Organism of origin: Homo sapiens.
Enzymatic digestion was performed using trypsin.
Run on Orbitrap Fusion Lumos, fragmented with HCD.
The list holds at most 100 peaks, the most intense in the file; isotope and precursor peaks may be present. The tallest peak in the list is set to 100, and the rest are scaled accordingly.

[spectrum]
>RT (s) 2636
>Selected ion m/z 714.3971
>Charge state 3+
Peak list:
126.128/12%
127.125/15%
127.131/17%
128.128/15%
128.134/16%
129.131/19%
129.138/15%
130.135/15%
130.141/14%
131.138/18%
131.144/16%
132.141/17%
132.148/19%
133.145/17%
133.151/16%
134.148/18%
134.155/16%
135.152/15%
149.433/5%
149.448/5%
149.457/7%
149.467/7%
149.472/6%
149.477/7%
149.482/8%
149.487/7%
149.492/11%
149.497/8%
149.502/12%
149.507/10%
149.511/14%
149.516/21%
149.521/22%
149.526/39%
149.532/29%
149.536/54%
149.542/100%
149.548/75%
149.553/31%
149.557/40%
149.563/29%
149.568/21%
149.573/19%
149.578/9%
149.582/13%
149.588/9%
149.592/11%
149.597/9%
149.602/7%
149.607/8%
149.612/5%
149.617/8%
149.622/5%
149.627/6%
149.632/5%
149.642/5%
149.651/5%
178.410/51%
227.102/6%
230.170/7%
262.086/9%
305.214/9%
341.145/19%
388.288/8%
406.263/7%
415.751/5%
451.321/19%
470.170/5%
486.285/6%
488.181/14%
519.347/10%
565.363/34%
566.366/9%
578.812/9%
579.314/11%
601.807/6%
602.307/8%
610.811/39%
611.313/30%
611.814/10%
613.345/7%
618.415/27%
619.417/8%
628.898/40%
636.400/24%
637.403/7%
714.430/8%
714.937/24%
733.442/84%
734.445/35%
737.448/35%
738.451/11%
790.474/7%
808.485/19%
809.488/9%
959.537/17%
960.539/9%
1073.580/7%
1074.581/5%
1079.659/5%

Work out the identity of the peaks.
mz,ion
451.321,y1 +K(tmtpro)
565.363,y2 +N
636.400,y3 +A
737.448,y4 +T
808.485,y5 +A
579.314,y13^3+
406.263,b1 +(tmtpro)-T
519.347,b2 +L
618.415,b3 +V
733.442,b4 +D
959.537,b6 +PE
1073.580,b7 +N
790.474,y5-18
341.145,int PEN
488.181,int PENM(ox)
305.214,whole tag
126.128,reporter
127.125,reporter
127.131,reporter
128.128,reporter
128.134,reporter
129.131,reporter
129.138,reporter
130.135,reporter
130.141,reporter
131.138,reporter
131.144,reporter
132.141,reporter
132.148,reporter
133.145,reporter
133.151,reporter
134.148,reporter
134.155,reporter
135.152,reporter
566.366,y2 13C
619.417,b3 13C
637.403,y3 13C
734.445,b4 13C
738.451,y4 13C
809.488,y5 13C
960.539,b6 13C
1074.581,b7 13C

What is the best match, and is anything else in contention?
(tmtpro)-TLVDPENM(ox)LATANK(tmtpro)
Match probability: 99%